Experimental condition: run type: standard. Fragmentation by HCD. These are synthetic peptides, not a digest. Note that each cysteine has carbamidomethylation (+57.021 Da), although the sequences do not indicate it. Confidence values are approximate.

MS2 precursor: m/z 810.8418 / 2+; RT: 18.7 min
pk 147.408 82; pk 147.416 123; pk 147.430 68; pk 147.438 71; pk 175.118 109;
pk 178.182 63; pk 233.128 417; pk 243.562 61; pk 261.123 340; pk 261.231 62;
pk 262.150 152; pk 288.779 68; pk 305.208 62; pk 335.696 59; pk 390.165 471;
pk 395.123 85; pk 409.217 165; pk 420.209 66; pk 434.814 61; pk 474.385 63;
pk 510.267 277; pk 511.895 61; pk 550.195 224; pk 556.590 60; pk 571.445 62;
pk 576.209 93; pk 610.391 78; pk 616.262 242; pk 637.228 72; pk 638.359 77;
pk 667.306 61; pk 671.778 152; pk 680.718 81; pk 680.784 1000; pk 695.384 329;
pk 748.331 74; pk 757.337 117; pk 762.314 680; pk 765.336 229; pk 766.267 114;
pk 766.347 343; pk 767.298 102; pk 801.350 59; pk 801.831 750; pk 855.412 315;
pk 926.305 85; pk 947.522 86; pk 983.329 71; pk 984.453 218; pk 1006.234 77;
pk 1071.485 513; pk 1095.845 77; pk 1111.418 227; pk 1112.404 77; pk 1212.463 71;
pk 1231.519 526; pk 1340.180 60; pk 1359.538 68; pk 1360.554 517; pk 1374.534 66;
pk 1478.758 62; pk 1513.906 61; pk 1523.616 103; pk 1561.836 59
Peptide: PYECSECGKTFSR [99%]
Elemental formula: C67H101N19O24S2
Error: -1.1 ppm
Explained intensity: 73%
Bond coverage: 12 of 12
Neutral mass: 1619.669 Da
Stretches of unproven order: none
Peak identities: {"175.118": "y1 +R", "262.150": "y2 +S", "409.217": "y3 +F", "510.267": "y4 +T", "638.359": "y5 +K", "695.384": "y6 +G", "855.412": "y7 +C", "984.453": "y8 +E", "1071.485": "y9 +S", "1231.519": "y10 +C", "616.262": "y10++", "1360.554": "y11 +E", "680.784": "y11++", "1523.616": "y12 +Y", "762.314": "y12++", "261.123": "b2 +PY", "390.165": "b3 +E", "550.195": "b4 +C", "637.228": "b5 +S", "766.267": "b6 +E", "926.305": "b7 +C", "983.329": "b8 +G", "1111.418": "b9 +K", "1212.463": "b10 +T", "1359.538": "b11 +F", "671.778": "y11-H2O++", "233.128": "a2", "801.831": "prec-H2O++"}